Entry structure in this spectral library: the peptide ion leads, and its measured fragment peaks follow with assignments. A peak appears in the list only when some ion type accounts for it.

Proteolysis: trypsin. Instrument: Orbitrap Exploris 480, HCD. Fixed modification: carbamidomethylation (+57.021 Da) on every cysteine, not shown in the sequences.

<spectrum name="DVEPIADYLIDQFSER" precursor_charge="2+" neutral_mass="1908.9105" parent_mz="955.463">
<ms2>
<pt mz="1566.781" ab="49.1" annotation="y13"/>
<pt mz="1469.728" ab="14.0" annotation="y12"/>
<pt mz="1356.643" ab="100.0" annotation="y11"/>
<pt mz="1285.607" ab="62.8" annotation="y10"/>
<pt mz="1170.580" ab="50.4" annotation="y9"/>
<pt mz="1007.516" ab="56.5" annotation="y8"/>
<pt mz="903.410" ab="5.8" annotation="b8"/>
<pt mz="894.431" ab="69.1" annotation="y7"/>
<pt mz="876.420" ab="4.1" annotation="y7-H2O"/>
<pt mz="784.394" ab="67.4" annotation="y13++ iso1"/>
<pt mz="783.893" ab="55.9" annotation="y13++"/>
<pt mz="781.347" ab="76.5" annotation="y6"/>
<pt mz="774.889" ab="4.9" annotation="y13-H2O++"/>
<pt mz="673.356" ab="16.8" annotation="int PIADYL"/>
<pt mz="666.320" ab="36.6" annotation="y5"/>
<pt mz="625.320" ab="7.5" annotation="b6"/>
<pt mz="560.271" ab="13.5" annotation="int PIADY"/>
<pt mz="554.283" ab="7.3" annotation="b5"/>
<pt mz="538.262" ab="16.7" annotation="y4"/>
<pt mz="463.219" ab="5.5" annotation="int IADY"/>
<pt mz="441.198" ab="18.6" annotation="b4"/>
<pt mz="397.208" ab="47.9" annotation="int PIAD"/>
<pt mz="391.194" ab="18.6" annotation="y3"/>
<pt mz="350.135" ab="4.6" annotation="int ADY"/>
<pt mz="344.145" ab="21.8" annotation="b3"/>
<pt mz="300.155" ab="6.2" annotation="int IAD"/>
<pt mz="282.181" ab="28.7" annotation="int PIA"/>
<pt mz="227.102" ab="8.9" annotation="int EP"/>
<pt mz="215.103" ab="68.9" annotation="b2"/>
<pt mz="211.144" ab="41.4" annotation="int PI"/>
<pt mz="187.108" ab="90.0" annotation="a2"/>
<pt mz="183.149" ab="77.5" annotation="int PI-CO"/>
<pt mz="175.119" ab="18.4" annotation="y1"/>
<pt mz="136.076" ab="6.3" annotation="imm(Y)"/>
<pt mz="120.081" ab="7.0" annotation="imm(F)"/>
<pt mz="102.055" ab="10.3" annotation="imm(E)"/>
</ms2>
</spectrum>
Match confidence: 99%

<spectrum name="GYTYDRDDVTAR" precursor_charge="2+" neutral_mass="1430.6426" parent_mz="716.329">
<ms2>
<pt mz="1257.537" ab="20.1" annotation="b11"/>
<pt mz="1229.544" ab="12.4" annotation="a11"/>
<pt mz="1194.539" ab="18.3" annotation="y10-NH3"/>
<pt mz="1186.502" ab="10.5" annotation="b10"/>
<pt mz="1168.492" ab="6.1" annotation="b10-H2O"/>
<pt mz="1093.490" ab="17.2" annotation="y9-NH3"/>
<pt mz="1085.453" ab="15.4" annotation="b9"/>
<pt mz="986.385" ab="70.0" annotation="b8"/>
<pt mz="930.429" ab="19.8" annotation="y8-NH3"/>
<pt mz="871.357" ab="23.7" annotation="b7"/>
<pt mz="815.398" ab="6.4" annotation="y7-NH3"/>
<pt mz="707.821" ab="35.9" annotation="p-NH3++"/>
<pt mz="707.322" ab="33.4" annotation="p-H2O++"/>
<pt mz="676.327" ab="13.8" annotation="y6"/>
<pt mz="597.772" ab="7.6" annotation="y10-NH3++"/>
<pt mz="561.299" ab="27.0" annotation="y5"/>
<pt mz="446.272" ab="74.1" annotation="y4"/>
<pt mz="416.717" ab="100.0" annotation="y7++"/>
<pt mz="347.203" ab="7.1" annotation="y3"/>
<pt mz="330.178" ab="9.9" annotation="y3-NH3"/>
<pt mz="322.139" ab="15.8" annotation="b3"/>
<pt mz="229.130" ab="14.4" annotation="y2-NH3"/>
<pt mz="221.092" ab="18.9" annotation="b2"/>
<pt mz="193.097" ab="35.0" annotation="a2"/>
<pt mz="175.119" ab="72.0" annotation="y1"/>
<pt mz="173.092" ab="11.1" annotation="int TA"/>
<pt mz="158.092" ab="16.8" annotation="y1-NH3"/>
<pt mz="136.076" ab="31.4" annotation="imm(Y)"/>
<pt mz="112.087" ab="8.0" annotation="imm(R-NH3)"/>
</ms2>
</spectrum>
Match confidence: 99%

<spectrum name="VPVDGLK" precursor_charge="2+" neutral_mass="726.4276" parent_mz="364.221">
<ms2>
<pt mz="628.366" ab="56.6" annotation="y6"/>
<pt mz="531.315" ab="25.9" annotation="y5"/>
<pt mz="482.261" ab="5.5" annotation="int PVDGL"/>
<pt mz="432.245" ab="18.1" annotation="y4"/>
<pt mz="369.177" ab="7.4" annotation="int PVDG"/>
<pt mz="317.218" ab="13.5" annotation="y3"/>
<pt mz="314.687" ab="100.0" annotation="y6++"/>
<pt mz="312.155" ab="5.5" annotation="int PVD"/>
<pt mz="197.128" ab="12.8" annotation="b2"/>
<pt mz="169.134" ab="19.4" annotation="a2"/>
<pt mz="147.113" ab="19.5" annotation="y1"/>
<pt mz="130.086" ab="9.1" annotation="y1-NH3"/>
<pt mz="129.102" ab="25.3" annotation="y1-H2O"/>
</ms2>
</spectrum>
Match confidence: 95%

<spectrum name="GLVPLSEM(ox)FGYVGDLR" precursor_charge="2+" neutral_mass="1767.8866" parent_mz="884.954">
<ms2>
<pt mz="1499.720" ab="29.3" annotation="y13"/>
<pt mz="1435.722" ab="19.3" annotation="y13-CH4SO"/>
<pt mz="1402.666" ab="6.4" annotation="y12"/>
<pt mz="1338.663" ab="3.2" annotation="y12-CH4SO"/>
<pt mz="1289.583" ab="31.7" annotation="y11"/>
<pt mz="1225.584" ab="16.4" annotation="y11-CH4SO"/>
<pt mz="1202.551" ab="10.5" annotation="y10"/>
<pt mz="1138.553" ab="5.8" annotation="y10-CH4SO"/>
<pt mz="1073.508" ab="14.1" annotation="y9"/>
<pt mz="1009.509" ab="6.7" annotation="y9-CH4SO"/>
<pt mz="926.473" ab="19.2" annotation="y8"/>
<pt mz="800.400" ab="6.6" annotation="y14++ iso1"/>
<pt mz="799.897" ab="5.3" annotation="y14++"/>
<pt mz="779.405" ab="24.5" annotation="y7"/>
<pt mz="767.896" ab="2.5" annotation="y14-CH4SO++"/>
<pt mz="750.363" ab="100.0" annotation="y13++"/>
<pt mz="741.357" ab="8.8" annotation="y13-H2O++"/>
<pt mz="722.386" ab="6.2" annotation="y6"/>
<pt mz="721.320" ab="4.6" annotation="int PLSEM(ox)F"/>
<pt mz="718.364" ab="17.5" annotation="y13-CH4SO++"/>
<pt mz="574.253" ab="5.2" annotation="int PLSEM(ox)"/>
<pt mz="559.320" ab="10.3" annotation="y5"/>
<pt mz="460.251" ab="14.6" annotation="y4"/>
<pt mz="427.218" ab="8.0" annotation="int PLSE"/>
<pt mz="367.234" ab="5.0" annotation="b4"/>
<pt mz="330.166" ab="2.6" annotation="int LSE"/>
<pt mz="298.176" ab="13.6" annotation="int PLS"/>
<pt mz="288.203" ab="55.8" annotation="y2"/>
<pt mz="280.165" ab="2.9" annotation="int PLS-H2O"/>
<pt mz="270.181" ab="12.8" annotation="b3"/>
<pt mz="211.144" ab="20.9" annotation="int PL"/>
<pt mz="201.123" ab="2.7" annotation="int LS"/>
<pt mz="197.128" ab="3.9" annotation="int VP"/>
<pt mz="183.149" ab="35.7" annotation="int PL-CO"/>
<pt mz="175.119" ab="9.2" annotation="y1"/>
<pt mz="173.128" ab="2.4" annotation="int LS-CO"/>
<pt mz="171.113" ab="29.8" annotation="b2"/>
<pt mz="169.133" ab="2.6" annotation="int VP-CO"/>
<pt mz="143.118" ab="18.9" annotation="a2"/>
<pt mz="136.076" ab="3.6" annotation="imm(Y)"/>
<pt mz="120.081" ab="3.9" annotation="imm(F)"/>
</ms2>
</spectrum>
Match confidence: 99%